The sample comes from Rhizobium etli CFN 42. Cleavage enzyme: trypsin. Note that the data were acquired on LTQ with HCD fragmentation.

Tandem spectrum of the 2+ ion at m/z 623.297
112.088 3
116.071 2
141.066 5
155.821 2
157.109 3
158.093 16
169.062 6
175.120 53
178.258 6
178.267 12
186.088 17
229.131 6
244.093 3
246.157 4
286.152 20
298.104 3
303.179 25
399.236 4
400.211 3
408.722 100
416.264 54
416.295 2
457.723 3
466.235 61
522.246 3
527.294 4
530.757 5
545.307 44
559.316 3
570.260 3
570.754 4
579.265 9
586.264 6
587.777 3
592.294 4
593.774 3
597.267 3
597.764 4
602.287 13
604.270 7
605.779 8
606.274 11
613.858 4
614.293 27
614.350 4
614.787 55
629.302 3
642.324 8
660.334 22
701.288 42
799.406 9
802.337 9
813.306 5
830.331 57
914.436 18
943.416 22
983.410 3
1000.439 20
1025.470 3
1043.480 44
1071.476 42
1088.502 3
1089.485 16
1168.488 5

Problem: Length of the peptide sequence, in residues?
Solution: 11 residues.

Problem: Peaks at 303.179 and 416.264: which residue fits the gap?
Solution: The spacing comes out at 113.085. That corresponds to leucine or isoleucine (L/I), residue mass 113.084.

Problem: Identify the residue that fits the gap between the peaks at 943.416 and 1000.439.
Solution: They sit 57.023 apart, and that matches glycine (G) (residue mass 57.021).

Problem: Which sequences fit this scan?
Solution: ANEDRDEIGAR
Match probability: 99%
Close rivals: none

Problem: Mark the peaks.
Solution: 112.088 Imm-R-NH3 | 157.109 y1-H2O | 158.093 a2 | 169.062 b2-NH3 | 175.120 y1 | 186.088 b2 | 229.131 y2-NH3 | 244.093 int NE | 246.157 y2 | 286.152 y3-NH3 | 298.104 b3-NH3 | 303.179 y3 | 399.236 y4-NH3 | 400.211 y7-NH3^2 | 408.722 y7^2 | 416.264 y4 | 457.723 y8-NH3^2 | 466.235 y8^2 | 522.246 y9-NH3^2 | 527.294 y5-H2O | 530.757 y9^2 | 545.307 y5 | 579.265 y10-NH3^2 | 586.264 b5 | 587.777 y10^2 | 614.293 p-H2O^2 | 614.787 p-NH3^2 | 642.324 y6-H2O | 660.334 y6 | 701.288 b6 | 799.406 y7-NH3 | 802.337 a7 | 813.306 b7-NH3 | 830.331 b7 | 914.436 y8-NH3 | 943.416 b8 | 983.410 b9-NH3 | 1000.439 b9 | 1043.480 y9-NH3 | 1071.476 b10